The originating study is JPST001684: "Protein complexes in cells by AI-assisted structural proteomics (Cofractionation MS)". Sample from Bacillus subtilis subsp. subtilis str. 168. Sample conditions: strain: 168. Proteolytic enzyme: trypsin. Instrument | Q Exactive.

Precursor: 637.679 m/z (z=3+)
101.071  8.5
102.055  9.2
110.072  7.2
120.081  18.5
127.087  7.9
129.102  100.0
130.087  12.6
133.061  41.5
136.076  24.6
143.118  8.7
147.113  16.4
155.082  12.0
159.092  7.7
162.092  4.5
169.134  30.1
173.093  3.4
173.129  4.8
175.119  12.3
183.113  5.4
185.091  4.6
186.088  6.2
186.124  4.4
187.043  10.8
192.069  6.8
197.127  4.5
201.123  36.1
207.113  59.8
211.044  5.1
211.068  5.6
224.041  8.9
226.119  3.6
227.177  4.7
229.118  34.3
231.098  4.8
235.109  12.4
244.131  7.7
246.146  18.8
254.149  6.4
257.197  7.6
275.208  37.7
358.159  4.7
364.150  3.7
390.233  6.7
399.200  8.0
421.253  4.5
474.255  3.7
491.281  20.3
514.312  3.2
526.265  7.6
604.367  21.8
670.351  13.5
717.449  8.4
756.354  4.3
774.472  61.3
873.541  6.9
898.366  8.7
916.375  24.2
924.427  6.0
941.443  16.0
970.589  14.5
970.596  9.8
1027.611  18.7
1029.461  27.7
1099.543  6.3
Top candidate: SFKYTEQGPVGLLTDKK (99%)
Formula: C87H139N21O27; Explained intensity: 64%; Backbone bonds with an ion: 13 of 16
Explained peaks:
101.071  8.5 [Q immonium]
102.055  9.2 [E immonium]
110.072  7.2 [?]
120.081  18.5 [F immonium]
127.087  7.9 [int GP-CO]
129.102  100.0 [y1-H2O]
130.087  12.6 [y1-NH3]
133.061  41.5 [?]
136.076  24.6 [Y immonium]
143.118  8.7 [?]
147.113  16.4 [y1]
155.082  12.0 [int GP]
159.092  7.7 [?]
162.092  4.5 [?]
169.134  30.1 [int PV-CO]
173.093  3.4 [?]
173.129  4.8 [?]
175.119  12.3 [?]
183.113  5.4 [?]
185.091  4.6 [?]
186.088  6.2 [int QG]
186.124  4.4 [?]
187.043  10.8 [?]
192.069  6.8 [?]
197.127  4.5 [int PV]
201.123  36.1 [?]
207.113  59.8 [a2]
211.044  5.1 [?]
211.068  5.6 [?]
224.041  8.9 [?]
226.119  3.6 [?]
227.177  4.7 [int LL]
229.118  34.3 [?]
231.098  4.8 [int TE]
235.109  12.4 [b2]
244.131  7.7 [int DK]
246.146  18.8 [y4++]
254.149  6.4 [int GPV]
257.197  7.6 [y2-H2O]
275.208  37.7 [y2]
358.159  4.7 [?]
364.150  3.7 [?]
390.233  6.7 [y3]
399.200  8.0 [?]
421.253  4.5 [?]
474.255  3.7 [y4-NH3]
491.281  20.3 [y4]
514.312  3.2 [y10++]
526.265  7.6 [b4]
604.367  21.8 [y5]
670.351  13.5 [?]
717.449  8.4 [y6]
756.354  4.3 [b6]
774.472  61.3 [y7]
873.541  6.9 [y8]
898.366  8.7 [?]
916.375  24.2 [?]
924.427  6.0 [?]
941.443  16.0 [b8]
970.589  14.5 [?]
970.596  9.8 [y9]
1027.611  18.7 [y10]
1029.461  27.7 [?]
1099.543  6.3 [?]